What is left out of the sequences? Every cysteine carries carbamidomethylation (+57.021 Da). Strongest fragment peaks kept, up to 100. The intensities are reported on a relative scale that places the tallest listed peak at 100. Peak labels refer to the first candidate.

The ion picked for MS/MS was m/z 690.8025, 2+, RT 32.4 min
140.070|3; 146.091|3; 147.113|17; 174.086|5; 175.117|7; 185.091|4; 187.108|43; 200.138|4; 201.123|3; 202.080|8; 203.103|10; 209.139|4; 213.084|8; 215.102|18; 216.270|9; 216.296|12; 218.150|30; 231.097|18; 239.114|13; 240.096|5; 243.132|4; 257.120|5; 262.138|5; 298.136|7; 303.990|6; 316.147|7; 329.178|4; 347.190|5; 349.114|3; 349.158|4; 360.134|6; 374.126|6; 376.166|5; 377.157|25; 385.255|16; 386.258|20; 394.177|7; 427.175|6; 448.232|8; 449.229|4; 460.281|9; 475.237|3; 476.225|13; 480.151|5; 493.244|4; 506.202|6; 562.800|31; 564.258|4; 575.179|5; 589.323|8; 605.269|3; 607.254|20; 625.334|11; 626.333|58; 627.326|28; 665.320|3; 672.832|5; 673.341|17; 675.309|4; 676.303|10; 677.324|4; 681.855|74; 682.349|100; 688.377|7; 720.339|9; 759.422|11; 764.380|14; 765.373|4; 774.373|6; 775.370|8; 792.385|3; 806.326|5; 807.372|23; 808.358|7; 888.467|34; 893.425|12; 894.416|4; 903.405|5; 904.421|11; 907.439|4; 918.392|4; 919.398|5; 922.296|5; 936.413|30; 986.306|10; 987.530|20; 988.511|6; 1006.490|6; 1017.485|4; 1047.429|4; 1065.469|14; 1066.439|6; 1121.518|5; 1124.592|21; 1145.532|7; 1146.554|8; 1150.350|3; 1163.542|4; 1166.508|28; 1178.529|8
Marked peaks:
187.108 → a2
936.413 → y8
1166.508 → y10
807.372 → y7
607.254 → y5
215.102 → b2
147.113 → y1
1065.469 → y9
720.339 → y6
298.136 → b3-H2O
316.147 → b3
427.175 → b4-H2O
360.134 → y3-NH3
506.202 → y4
262.138 → y2
919.398 → y8-NH3
918.392 → y8-H2O
1047.429 → y9-H2O
Peptide: DVTEESITEDDK
Probability correct: 99%
PTMs: none
Precursor mass error: -2.6 ppm
Share of listed intensity explained: 22%
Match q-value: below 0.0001
Neutral mass: 1379.590 Da
Order taken from the database: D1-V2, E9-D10

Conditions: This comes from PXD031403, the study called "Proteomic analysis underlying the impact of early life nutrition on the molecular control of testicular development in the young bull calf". Sample from Bos taurus. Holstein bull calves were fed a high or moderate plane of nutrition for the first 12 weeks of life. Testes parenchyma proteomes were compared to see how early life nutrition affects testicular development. Experimental condition: material: testes parenchyma. The enzyme used for digestion was trypsin. Which instrument and fragmentation? Q Exactive and HCD.